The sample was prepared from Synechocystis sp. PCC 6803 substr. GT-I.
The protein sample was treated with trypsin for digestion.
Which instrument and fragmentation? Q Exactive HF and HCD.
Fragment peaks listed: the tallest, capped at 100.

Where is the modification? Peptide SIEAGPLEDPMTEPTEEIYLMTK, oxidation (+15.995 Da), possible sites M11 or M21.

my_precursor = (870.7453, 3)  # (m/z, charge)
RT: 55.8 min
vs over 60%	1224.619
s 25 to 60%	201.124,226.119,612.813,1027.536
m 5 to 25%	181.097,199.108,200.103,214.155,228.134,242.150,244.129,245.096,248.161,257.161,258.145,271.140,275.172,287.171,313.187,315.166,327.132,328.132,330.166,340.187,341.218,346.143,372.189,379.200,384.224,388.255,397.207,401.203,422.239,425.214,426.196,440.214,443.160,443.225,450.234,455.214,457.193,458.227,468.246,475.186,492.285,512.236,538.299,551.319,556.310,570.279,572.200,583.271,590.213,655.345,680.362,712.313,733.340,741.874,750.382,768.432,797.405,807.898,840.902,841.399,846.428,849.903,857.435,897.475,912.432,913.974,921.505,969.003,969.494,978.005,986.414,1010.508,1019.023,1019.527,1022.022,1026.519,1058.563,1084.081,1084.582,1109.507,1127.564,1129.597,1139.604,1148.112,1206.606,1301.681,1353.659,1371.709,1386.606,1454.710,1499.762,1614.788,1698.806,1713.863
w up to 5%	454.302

Evidence: y3 at 379.200, y10(2+) at 612.813 and y10 at 1224.619. Fits M11. Does not fit M21. The location is M11: SIEAGPLEDPM[+15.9949]TEPTEEIYLMTK.

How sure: 99%
Peaks accounted for: y2 = 248.161, y3 = 379.200, y4 = 492.285, y5 = 655.345, y6 = 768.432, y7 = 897.475, y8 = 1026.519, y9 = 1127.564, y10 = 1224.619, y10(2+) = 612.813, y11 = 1353.659, y12 = 1454.710, y14 = 1698.806, y14(2+) = 849.903, b2 = 201.124, b3 = 330.166, b4 = 401.203, b5 = 458.227, b8 = 797.405, b9 = 912.432, b13 = 1386.606, y3-H2O(2+) = 181.097, y10-H2O = 1206.606, y14-H2O(2+) = 840.902, b5-H2O = 440.214, int(AGP) = 226.119, int(PM[+15.9949]T-H2O) = 328.132, int(PLE) = 340.187, int(PM[+15.9949]T) = 346.143, int(GPLE) = 397.207, int(PLED) = 455.214, int(EPTE) = 457.193, int(PM[+15.9949]TE) = 475.186, int(PTEEI) = 570.279, int(PTEEIY) = 733.340, y14-H2O(2+) 13C = 841.399